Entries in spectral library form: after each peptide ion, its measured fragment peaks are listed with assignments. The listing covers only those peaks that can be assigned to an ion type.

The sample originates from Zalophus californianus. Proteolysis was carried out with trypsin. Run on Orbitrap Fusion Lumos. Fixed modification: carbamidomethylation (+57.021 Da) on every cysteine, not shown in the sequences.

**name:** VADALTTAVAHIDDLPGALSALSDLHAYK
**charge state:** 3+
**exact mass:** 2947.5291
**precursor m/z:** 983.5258
#m/z  abundance  ion
171.113  20  b2
185.130  20  int(AL)
226.118  62  int(PGA)
258.109  37  int(ADA)
286.139  68  b3
310.176  35  y2
329.182  30  a4
339.204  32  int(LPGA)
357.178  54  b4
381.213  24  y3
518.271  59  y4
631.363  30  y5
833.411  63  y7
946.494  72  y8
1017.543  46  y9
1104.564  100  y10
1217.658  42  y11
1345.704  44  y13
1393.698  62  b14
1442.767  79  y14
1506.776  88  b15
Estimated probability: 90%